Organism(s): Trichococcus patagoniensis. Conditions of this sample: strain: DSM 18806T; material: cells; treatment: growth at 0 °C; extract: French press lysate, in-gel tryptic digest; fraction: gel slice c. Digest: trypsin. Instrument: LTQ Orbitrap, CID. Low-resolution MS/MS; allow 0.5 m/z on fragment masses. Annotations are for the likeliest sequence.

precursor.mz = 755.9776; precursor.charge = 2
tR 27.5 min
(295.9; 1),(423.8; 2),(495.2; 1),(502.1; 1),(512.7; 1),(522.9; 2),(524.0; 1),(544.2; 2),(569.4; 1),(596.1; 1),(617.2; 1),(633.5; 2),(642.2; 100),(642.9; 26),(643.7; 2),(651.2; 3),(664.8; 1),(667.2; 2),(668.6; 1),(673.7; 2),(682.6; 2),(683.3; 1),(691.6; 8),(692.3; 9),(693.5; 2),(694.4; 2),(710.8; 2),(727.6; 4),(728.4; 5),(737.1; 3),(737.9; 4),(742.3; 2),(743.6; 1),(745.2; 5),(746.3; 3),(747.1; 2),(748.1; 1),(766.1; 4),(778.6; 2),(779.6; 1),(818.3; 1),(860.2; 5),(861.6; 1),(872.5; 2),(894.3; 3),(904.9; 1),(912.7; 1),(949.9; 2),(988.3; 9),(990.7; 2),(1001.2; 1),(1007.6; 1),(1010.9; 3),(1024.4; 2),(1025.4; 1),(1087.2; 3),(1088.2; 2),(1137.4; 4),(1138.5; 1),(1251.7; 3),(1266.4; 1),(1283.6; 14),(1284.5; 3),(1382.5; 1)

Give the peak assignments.
617.2 is y5, 745.2 is y6, 860.2 is y7, 988.3 is y8, 1283.6 is y11, 642.2 is y11^2, 692.3 is y12^2, 651.2 is b6, 894.3 is b8, 746.3 is y6 13C, 1284.5 is y11 13C

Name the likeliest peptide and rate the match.
KVPVVKDQPFLLK - 0.99

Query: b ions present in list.
b6 and b8.